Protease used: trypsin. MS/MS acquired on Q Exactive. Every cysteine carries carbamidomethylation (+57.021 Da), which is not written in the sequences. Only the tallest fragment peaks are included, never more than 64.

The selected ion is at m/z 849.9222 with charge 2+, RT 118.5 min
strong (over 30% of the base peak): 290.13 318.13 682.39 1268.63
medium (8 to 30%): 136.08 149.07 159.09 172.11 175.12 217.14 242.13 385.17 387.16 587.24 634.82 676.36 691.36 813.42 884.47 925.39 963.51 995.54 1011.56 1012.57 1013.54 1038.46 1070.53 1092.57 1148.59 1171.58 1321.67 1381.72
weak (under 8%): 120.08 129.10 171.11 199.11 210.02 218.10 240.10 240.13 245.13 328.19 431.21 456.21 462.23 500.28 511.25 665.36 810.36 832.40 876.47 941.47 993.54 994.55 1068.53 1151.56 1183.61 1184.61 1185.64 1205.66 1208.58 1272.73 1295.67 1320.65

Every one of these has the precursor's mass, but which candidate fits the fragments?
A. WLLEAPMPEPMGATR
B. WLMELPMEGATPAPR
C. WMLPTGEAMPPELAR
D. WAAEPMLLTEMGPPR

Answer: C
b and y ion matches: 1 for A, 4 for B, 12 for C and 2 for D.

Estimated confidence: 99%
Annotation: 175.12 y_1 | 682.39 y_6 | 813.42 y_7 | 884.47 y_8 | 1070.53 y_10 | 1171.58 y_11 | 1268.63 y_12 | 634.82 y_12^2 | 1381.72 y_13 | 691.36 y_13^2 | 318.13 b_2 | 431.21 b_3 | 665.36 y_6-NH3 | 290.13 a_2 | 171.11 internal-PT-CO | 199.11 internal-PT | 217.14 internal-ML-CO | 245.13 internal-ML | 385.17 internal-PTGE | 456.21 internal-PTGEA | 159.09 immonium W